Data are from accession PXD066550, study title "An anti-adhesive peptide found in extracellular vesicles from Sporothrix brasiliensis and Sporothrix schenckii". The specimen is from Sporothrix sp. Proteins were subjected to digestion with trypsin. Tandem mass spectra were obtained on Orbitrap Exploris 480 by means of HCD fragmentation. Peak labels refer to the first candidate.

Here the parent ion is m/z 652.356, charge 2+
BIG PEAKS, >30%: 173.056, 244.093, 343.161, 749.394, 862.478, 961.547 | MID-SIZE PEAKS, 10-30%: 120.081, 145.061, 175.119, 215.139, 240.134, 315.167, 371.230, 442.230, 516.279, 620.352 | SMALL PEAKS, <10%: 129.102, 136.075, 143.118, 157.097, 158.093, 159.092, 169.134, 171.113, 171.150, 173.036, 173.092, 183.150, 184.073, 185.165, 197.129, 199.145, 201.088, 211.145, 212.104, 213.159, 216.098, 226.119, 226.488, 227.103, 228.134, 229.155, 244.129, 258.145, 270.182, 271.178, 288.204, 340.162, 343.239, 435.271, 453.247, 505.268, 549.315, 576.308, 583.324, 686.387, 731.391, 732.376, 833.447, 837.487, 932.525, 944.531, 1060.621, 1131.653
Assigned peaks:
m/z 175.12: y1 +R
m/z 288.20: y2 +L
m/z 435.27: y3 +F
m/z 549.32: y4 +N
m/z 620.35: y5 +A
m/z 749.39: y6 +E
m/z 862.48: y7 +L
m/z 961.55: y8 +V
m/z 1060.62: y9 +V
m/z 1131.65: y10 +A
m/z 173.06: b1 +[Carbamyl]-E
m/z 244.09: b2 +A
m/z 343.16: b3 +V
m/z 442.23: b4 +V
m/z 158.09: y1-NH3
m/z 271.18: y2-NH3
m/z 731.39: y6-H2O
m/z 145.06: a1
m/z 216.10: a2
m/z 315.17: a3
m/z 143.12: int. AV-CO
m/z 171.11: int. AV
m/z 171.15: int. VV-CO
m/z 173.09: int. EA-CO
m/z 185.17: int. VL-CO
m/z 199.15: int. VV
m/z 201.09: int. EA
m/z 213.16: int. VL
m/z 270.18: int. AVV
m/z 120.08: Imm-F
Leading candidate: [Carbamyl]-EAVVLEANFLR - about even, 45%; alternatively [Carbamyl]-EAVVIEANFLR - about even, 45%
The I/L forms fit the peaks equally well.
Precursor neutral mass: 1302.697 Da